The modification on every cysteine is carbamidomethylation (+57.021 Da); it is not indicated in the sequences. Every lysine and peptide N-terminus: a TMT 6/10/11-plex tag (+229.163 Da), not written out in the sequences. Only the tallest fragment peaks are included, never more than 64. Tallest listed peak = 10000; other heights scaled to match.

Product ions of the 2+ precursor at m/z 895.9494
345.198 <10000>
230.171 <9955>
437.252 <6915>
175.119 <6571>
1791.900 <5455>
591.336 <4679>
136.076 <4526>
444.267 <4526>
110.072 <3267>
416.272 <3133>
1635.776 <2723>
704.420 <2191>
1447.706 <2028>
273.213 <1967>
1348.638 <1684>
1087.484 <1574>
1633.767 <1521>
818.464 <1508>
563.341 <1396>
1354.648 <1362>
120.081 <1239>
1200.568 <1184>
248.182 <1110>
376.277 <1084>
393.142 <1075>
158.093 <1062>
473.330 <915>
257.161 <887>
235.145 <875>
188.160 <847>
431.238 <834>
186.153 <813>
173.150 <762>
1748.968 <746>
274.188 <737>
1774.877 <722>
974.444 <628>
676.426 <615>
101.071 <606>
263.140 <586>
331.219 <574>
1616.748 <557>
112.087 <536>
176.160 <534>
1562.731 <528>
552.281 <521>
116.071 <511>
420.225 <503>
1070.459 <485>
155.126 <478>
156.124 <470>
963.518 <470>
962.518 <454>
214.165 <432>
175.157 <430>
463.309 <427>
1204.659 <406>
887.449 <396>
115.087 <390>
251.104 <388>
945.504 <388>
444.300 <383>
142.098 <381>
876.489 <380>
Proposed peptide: DVFLNGSYNDYVR (confidence 99%)
PTMs: only the fixed ones | Calculated monoisotopic mass: 1789.8838 Da | Mass error: +0.2 ppm | Explained intensity: 66% | Bonds covered: 10 of 12 | Protein: YTH domain-containing protein 1 (YTHDC1, Q96MU7) | Position in protein: 582-594 | Protein's organism: Homo sapiens | Neutral mass: 1789.884 Da | Stretches of unproven order: G6-S7, Y8-N9
Fragment matches: 112.09 R-NH3 immonium, 120.08 F immonium, 136.08 Y immonium, 158.09 y1-NH3, 175.12 y1, 230.17 tag ion, 235.15 internal YV-CO, 251.10 internal SY, 257.16 y2-NH3, 263.14 internal YV, 274.19 y2, 345.20 b1, 393.14 internal YND, 416.27 a2, 420.23 y3-NH3, 437.25 y3, 444.27 b2, 552.28 y4, 563.34 a3, 591.34 b3, 676.43 a4, 704.42 b4, 818.46 b5, 962.52 b7, 963.52 b7 13C, 1070.46 y9-NH3, 1087.48 y9, 1200.57 y10, 1354.65 b10

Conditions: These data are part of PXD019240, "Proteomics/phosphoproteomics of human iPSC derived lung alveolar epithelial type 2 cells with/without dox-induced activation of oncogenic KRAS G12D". In terms of species, the sample is from Homo sapiens. Protease for the digest: trypsin. Acquisition instrument: Q Exactive HF-X. These are deconvoluted peaks, so an ion of higher charge, the precursor included, can appear at its 1+ m/z.